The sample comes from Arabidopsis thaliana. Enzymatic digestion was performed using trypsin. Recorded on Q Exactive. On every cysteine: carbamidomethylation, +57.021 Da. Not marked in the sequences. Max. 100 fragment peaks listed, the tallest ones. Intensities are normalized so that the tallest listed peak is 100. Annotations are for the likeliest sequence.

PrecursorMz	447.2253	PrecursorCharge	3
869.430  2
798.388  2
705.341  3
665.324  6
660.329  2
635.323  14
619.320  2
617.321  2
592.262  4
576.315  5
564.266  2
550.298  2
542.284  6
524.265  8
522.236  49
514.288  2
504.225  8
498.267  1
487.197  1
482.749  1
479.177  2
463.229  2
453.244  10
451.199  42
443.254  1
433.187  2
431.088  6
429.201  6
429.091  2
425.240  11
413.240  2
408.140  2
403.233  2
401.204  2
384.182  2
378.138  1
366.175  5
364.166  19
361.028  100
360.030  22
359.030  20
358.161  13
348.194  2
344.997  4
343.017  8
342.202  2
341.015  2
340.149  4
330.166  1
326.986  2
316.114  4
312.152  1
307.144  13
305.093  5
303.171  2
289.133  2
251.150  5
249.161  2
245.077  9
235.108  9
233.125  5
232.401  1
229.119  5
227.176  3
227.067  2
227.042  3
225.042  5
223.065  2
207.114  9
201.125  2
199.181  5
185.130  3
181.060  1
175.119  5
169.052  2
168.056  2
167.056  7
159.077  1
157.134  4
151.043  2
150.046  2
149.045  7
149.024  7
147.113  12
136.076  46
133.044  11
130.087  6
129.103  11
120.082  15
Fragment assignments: [(522.236, "y5"), (136.076, "immonium Y"), (451.199, "y4"), (364.166, "y3"), (635.323, "y6"), (358.161, "b3"), (307.144, "y2"), (147.113, "y1"), (133.044, "immonium C(cam)"), (129.103, "y1-H2O"), (245.077, "b2"), (504.225, "y5-H2O"), (524.265, "b5-H2O"), (542.284, "b5"), (130.087, "y1-NH3"), (305.093, "internal SGC"), (340.149, "b3-H2O"), (705.341, "b6"), (342.202, "internal DLI"), (413.240, "internal DLIA"), (289.133, "y2-H2O"), (348.194, "internal IAY"), (514.288, "a5"), (227.067, "b2-H2O"), (798.388, "y7"), (869.430, "y8"), (433.187, "y4-H2O"), (482.749, "y9-H2O++"), (330.166, "a3")]
Candidates: {"EDLIAYLASGCK": 0.99}
Mods: only the fixed ones; Molecular formula: C58H94N14O20S; Calculated monoisotopic mass: 1338.6490 Da; Mass error: +3.8 ppm; Intensity explained: 45%; Bond coverage: 10 of 11; Observed mass: 1338.654 Da; Order not fixed by the main ion series: E1-D2